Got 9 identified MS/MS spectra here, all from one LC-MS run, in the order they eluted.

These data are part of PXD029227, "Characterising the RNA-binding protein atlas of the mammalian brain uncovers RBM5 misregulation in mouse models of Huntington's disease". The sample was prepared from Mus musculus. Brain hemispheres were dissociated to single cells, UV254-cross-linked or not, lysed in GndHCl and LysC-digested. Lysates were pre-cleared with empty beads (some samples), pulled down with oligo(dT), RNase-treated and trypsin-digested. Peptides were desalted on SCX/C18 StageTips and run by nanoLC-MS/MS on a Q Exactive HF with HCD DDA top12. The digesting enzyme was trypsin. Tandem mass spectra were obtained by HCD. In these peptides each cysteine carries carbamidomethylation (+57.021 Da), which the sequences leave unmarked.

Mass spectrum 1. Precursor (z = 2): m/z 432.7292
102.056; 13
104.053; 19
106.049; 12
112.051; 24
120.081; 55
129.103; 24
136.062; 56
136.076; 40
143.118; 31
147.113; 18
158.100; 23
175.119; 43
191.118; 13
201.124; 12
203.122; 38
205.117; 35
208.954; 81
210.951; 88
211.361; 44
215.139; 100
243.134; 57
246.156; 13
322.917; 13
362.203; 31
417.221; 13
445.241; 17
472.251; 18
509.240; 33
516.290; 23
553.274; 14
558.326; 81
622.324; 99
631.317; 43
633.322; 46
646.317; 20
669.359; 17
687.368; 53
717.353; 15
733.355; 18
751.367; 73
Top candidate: IEIM(ox)GSAK
Probability: 0.99
Chemical formula: C36H65N9O13S
Mass error: +1.8 ppm
Protein's organism: Mus musculus
Peak annotations: 215.139 a2; 622.324 y6; 558.326 y6-CH4SO; 751.367 y7; 243.134 b2; 687.368 y7-CH4SO; 509.240 y5; 362.203 y4; 129.103 y1-H2O; 104.053 M immonium; 733.355 y7-H2O; 147.113 y1; 445.241 y5-CH4SO; 102.056 E immonium; 201.124 y2-NH3

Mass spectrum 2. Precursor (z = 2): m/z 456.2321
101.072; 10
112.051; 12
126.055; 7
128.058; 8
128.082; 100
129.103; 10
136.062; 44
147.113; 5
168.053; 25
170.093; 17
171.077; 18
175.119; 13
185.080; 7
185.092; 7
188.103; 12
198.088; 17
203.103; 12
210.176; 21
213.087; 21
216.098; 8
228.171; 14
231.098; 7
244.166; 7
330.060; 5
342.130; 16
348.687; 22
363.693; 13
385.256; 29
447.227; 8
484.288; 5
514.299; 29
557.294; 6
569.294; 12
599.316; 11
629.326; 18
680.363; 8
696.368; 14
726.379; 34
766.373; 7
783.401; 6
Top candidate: QGPDEPLR
Probability: 0.98
Chemical formula: C38H62N12O14
Mass error: -1.3 ppm
Protein's organism: Mus musculus
Peak annotations: 726.379 y6; 385.256 y3; 514.299 y4; 629.326 y5; 342.130 internal PDE; 175.119 y1; 363.693 y6²⁺; 101.072 a1; 447.227 precursor-H2O²⁺; 766.373 y7-NH3; 783.401 y7

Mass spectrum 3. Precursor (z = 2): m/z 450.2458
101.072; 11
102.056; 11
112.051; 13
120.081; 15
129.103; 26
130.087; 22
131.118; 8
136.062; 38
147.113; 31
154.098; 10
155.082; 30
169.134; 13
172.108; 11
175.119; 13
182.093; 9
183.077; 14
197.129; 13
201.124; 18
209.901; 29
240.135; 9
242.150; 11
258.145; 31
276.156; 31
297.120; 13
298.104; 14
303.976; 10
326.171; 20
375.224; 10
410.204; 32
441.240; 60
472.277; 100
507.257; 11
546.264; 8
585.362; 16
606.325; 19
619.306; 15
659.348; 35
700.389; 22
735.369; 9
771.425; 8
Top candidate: QADLPVEK
Probability: 0.99
Chemical formula: C39H66N10O14
Mass error: +1.2 ppm
Protein's organism: Mus musculus
Peak annotations: 472.277 y4; 441.240 precursor-H2O²⁺; 410.204 b4-H2O; 258.145 y2-H2O; 147.113 y1; 276.156 y2; 129.103 y1-H2O; 130.087 y1-NH3; 700.389 y6; 326.171 internal DLP; 606.325 b6-H2O; 585.362 y5; 298.104 b3-NH3; 183.077 b2-NH3; 169.134 internal PV-CO; 197.129 internal PV; 297.120 b3-H2O; 102.056 E immonium; 172.108 a2; 507.257 b5-H2O; 101.072 a1; 375.224 y3; 735.369 b7-H2O; 182.093 b2-H2O; 771.425 y7

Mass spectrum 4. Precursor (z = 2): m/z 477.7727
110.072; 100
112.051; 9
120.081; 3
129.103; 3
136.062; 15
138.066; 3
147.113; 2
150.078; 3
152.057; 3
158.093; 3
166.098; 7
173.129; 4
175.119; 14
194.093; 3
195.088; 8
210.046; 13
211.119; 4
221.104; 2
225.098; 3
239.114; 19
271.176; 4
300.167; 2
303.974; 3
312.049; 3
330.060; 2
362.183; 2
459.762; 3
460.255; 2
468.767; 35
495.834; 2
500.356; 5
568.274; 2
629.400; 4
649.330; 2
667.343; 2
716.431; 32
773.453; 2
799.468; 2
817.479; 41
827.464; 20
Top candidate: HTSELVLR
Probability: 0.99
Chemical formula: C41H71N13O13
Mass error: +1.5 ppm
Protein's organism: Mus musculus
Peak annotations: 110.072 H immonium; 817.479 y7; 468.767 precursor-H2O²⁺; 716.431 y6; 239.114 b2; 175.119 y1; 500.356 y4; 629.400 y5; 211.119 a2; 271.176 y2-NH3; 158.093 y1-NH3; 221.104 b2-H2O; 799.468 y7-H2O; 649.330 b6-H2O; 568.274 b5; 667.343 b6

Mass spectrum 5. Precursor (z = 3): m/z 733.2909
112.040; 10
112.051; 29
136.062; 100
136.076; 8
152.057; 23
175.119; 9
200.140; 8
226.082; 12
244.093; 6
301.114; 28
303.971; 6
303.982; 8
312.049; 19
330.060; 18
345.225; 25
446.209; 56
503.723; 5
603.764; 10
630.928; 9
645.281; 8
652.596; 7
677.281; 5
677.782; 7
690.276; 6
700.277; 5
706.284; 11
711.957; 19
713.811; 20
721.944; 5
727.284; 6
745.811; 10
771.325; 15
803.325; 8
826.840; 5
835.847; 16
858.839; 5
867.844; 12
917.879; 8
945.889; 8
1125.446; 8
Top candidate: (ac)-SNGYEDHM(ox)AEDCRDDIGR
Probability: 0.99
Chemical formula: C85H128N28O37S2
Mass error: +3.3 ppm
Protein's organism: Mus musculus
Peak annotations: 446.209 y7²⁺; 301.114 b3; 345.225 y3; 713.811 y12-CH4SO²⁺; 711.957 precursor-CH4SO³⁺; 835.847 y14-CH4SO²⁺; 771.325 y13-CH4SO²⁺; 867.844 y14²⁺; 226.082 b2-H2O; 603.764 y10²⁺; 745.811 y12²⁺; 175.119 y1; 803.325 y13²⁺; 645.281 y11-CH4SO²⁺; 136.076 Y immonium; 677.782 y11²⁺ 13C; 690.276 y17³⁺; 244.093 b2; 727.284 precursor-H2O³⁺; 858.839 y14-H2O²⁺; 677.281 y11²⁺; 503.723 y8²⁺

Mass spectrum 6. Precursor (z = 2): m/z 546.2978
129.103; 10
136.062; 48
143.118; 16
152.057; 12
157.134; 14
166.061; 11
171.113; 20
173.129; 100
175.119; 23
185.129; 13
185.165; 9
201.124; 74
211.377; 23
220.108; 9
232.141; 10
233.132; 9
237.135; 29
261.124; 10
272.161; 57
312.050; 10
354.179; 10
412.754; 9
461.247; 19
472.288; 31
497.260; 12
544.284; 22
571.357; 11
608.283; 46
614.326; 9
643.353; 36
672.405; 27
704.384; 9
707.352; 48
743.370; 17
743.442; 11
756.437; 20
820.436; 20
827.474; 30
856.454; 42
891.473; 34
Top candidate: SLALVM(ox)SQAR
Probability: 0.99
Chemical formula: C45H82N14O15S
Mass error: +0.5 ppm
Protein's organism: Mus musculus
Peak annotations: 173.129 a2; 201.124 b2; 272.161 b3; 707.352 y6; 608.283 y5; 643.353 y6-CH4SO; 891.473 y8; 827.474 y8-CH4SO; 175.119 y1; 544.284 y5-CH4SO; 820.436 y7; 756.437 y7-CH4SO; 461.247 y4; 157.134 internal LA-CO; 185.129 internal LA; 354.179 y6²⁺

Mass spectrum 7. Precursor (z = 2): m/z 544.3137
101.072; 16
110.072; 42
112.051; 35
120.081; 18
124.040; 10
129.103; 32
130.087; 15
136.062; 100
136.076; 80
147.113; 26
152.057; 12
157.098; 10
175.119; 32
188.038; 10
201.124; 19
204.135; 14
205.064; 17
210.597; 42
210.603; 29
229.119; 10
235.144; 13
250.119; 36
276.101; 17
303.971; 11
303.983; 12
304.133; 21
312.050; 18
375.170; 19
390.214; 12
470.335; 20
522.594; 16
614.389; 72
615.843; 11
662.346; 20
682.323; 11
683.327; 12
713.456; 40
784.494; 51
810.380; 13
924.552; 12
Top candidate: VGM(ox)AVGSPLLK
Probability: 0.99
Chemical formula: C48H86N12O14S
Mass error: +2.0 ppm
Protein's organism: Mus musculus
Peak annotations: 614.389 y6; 784.494 y8; 713.456 y7; 129.103 a2; 147.113 y1; 304.133 b3; 470.335 y4; 375.170 b4; 276.101 internal GM(ox)A; 130.087 y1-NH3; 924.552 y10-CH4SO; 157.098 b2

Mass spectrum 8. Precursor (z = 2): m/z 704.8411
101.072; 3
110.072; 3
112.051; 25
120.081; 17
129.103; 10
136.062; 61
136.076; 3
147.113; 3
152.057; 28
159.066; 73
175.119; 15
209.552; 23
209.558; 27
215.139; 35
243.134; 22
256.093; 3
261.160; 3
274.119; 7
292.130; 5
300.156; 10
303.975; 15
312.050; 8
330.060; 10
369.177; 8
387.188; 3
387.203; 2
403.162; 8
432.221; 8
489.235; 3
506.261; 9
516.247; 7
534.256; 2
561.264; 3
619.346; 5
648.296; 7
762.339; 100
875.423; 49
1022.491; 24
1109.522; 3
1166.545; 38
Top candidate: LEGSFLGGSEAGER
Probability: 0.99
Chemical formula: C59H93N17O23
Mass error: +3.3 ppm
Protein's organism: Mus musculus
Peak annotations: 762.339 y8; 875.423 y9; 1166.545 y12; 215.139 a2; 1022.491 y10; 243.134 b2; 120.081 F immonium; 175.119 y1; 300.156 b3; 506.261 a5; 369.177 b4-H2O; 432.221 y4; 648.296 y6; 274.119 internal GSF-H2O; 516.247 b5-H2O; 292.130 internal GSF; 561.264 y5; 1109.522 y11; 261.160 internal FL; 387.188 b4; 534.256 b5

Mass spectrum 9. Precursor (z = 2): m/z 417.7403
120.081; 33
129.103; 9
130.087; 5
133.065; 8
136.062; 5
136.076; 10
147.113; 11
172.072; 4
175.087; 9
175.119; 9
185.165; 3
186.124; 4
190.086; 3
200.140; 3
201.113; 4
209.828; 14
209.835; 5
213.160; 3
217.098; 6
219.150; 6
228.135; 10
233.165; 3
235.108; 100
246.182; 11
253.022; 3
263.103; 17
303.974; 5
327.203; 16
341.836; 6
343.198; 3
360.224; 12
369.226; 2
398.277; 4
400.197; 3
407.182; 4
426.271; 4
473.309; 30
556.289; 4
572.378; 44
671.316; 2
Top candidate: DFVLNVK
Probability: 0.85
Chemical formula: C39H63N9O11
Mass error: +1.6 ppm
Protein's organism: Mus musculus
Peak annotations: 235.108 a2; 572.378 y5; 120.081 F immonium; 473.309 y4; 263.103 b2; 327.203 internal VLN; 360.224 y3; 246.182 y2; 147.113 y1; 228.135 internal LN; 129.103 y1-H2O; 130.087 y1-NH3; 426.271 internal VLNV; 185.165 internal VL-CO; 343.198 y3-NH3; 213.160 internal VL; 200.140 internal LN-CO